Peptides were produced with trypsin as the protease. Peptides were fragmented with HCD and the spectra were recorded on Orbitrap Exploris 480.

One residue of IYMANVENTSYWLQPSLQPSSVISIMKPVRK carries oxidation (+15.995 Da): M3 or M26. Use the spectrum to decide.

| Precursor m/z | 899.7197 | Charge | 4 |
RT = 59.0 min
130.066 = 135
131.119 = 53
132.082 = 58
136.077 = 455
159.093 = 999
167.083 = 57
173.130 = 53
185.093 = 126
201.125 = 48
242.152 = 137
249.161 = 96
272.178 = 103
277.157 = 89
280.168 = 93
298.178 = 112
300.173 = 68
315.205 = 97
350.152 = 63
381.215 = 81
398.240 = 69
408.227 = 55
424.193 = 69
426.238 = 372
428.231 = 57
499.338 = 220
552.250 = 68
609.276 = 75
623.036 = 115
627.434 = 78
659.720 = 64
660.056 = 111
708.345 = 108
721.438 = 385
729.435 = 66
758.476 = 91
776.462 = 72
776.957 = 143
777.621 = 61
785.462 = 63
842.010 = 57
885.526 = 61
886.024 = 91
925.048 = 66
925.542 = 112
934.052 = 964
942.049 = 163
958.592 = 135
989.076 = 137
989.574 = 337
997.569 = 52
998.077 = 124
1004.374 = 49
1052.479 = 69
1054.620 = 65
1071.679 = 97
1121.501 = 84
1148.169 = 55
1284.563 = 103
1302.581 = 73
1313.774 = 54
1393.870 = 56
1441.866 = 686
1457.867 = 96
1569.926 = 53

The site is M3: IYM(ox)ANVENTSYWLQPSLQPSSVISIMKPVRK. When tested against y13(2+) at 721.438, y17(2+) at 934.052 and y13 at 1441.866, the placement at M3 holds and the placement at M26 does not.

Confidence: very high, 99%
Fragment ions: 159.093 (imm. W); 934.052 (y17(2+)); 1441.866 (y13); 136.077 (imm. Y); 721.438 (y13(2+)); 426.238 (internal LQPS); 989.574 (y18-NH3(2+)); 499.338 (y4); 776.957 (y14-NH3(2+)); 242.152 (internal LQ); 989.076 (y18-H2O(2+)); 958.592 (y8); 185.093 (internal PS); 998.077 (y18(2+)); 623.036 (y17(3+)); 925.542 (y17-NH3(2+)); 298.178 (internal PSL); 708.345 (b6); 1284.563 (b11-H2O); 272.178 (internal WL-CO); 1071.679 (y9); 249.161 (a2); 280.168 (internal PSL-H2O); 886.024 (y16(2+)+i); 758.476 (y6); 277.157 (b2); 1121.501 (b10-H2O); 627.434 (y5); 609.276 (b5); 1302.581 (b11); 776.462 (y14-H2O(2+)); 424.193 (b3); 1052.479 (b9); 300.173 (internal WL); 925.048 (y17-H2O(2+)); 1054.620 (y19(2+)); 785.462 (y14(2+)); 350.152 (internal YW); 885.526 (y16(2+)); 428.231 (internal WLQ); 842.010 (y15(2+)); 167.083 (internal PS-H2O); 1569.926 (y14); 173.130 (internal SL-CO); 201.125 (internal SL)